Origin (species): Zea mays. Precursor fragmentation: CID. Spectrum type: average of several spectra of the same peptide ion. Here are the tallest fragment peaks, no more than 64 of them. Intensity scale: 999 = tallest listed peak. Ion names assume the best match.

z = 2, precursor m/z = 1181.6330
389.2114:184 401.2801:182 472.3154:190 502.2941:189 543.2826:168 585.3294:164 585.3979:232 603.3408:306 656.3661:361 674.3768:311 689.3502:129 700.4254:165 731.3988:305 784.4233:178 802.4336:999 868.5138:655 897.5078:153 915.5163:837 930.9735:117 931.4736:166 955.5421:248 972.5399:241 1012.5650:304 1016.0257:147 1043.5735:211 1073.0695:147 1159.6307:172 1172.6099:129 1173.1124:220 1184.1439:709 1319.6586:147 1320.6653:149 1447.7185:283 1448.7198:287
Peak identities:
401.2801  y3 +LIR
472.3154  y4 +A
585.3979  y5 +L
700.4254  y6 +D
868.5138  y8 +PA
955.5421  y9 +S
1012.5650  y10 +G
1159.6307  y11 +F
1319.6586  y12 +C[Carbamidomethyl]
1447.7185  y14 +GA
930.9735  y19^2
1016.0257  y21^2 +GL
389.2114  b4
502.2941  b5 +L
603.3408  b6 +T
674.3768  b7 +A
731.3988  b8 +G
802.4336  b9 +A
915.5163  b10 +I
972.5399  b11 +G
1043.5735  b12 +A
585.3294  b6-H2O
656.3661  b7-H2O
784.4233  b9-H2O
897.5078  b10-H2O
1172.6099  prec-H2O^2
1173.1124  prec-NH3^2
931.4736  y19^2 iso1
1320.6653  y12 iso1
1448.7198  y14 iso1
Potential peptides:
1) AFIGLTAGAIGAC[Carbamidomethyl]FGSPADLALIR | 0.99
Monoisotopic mass: 2361.2515 Da; Matched intensity: 88%; Residues the ladder does not order: A1-I3, P17-A18, L22-R24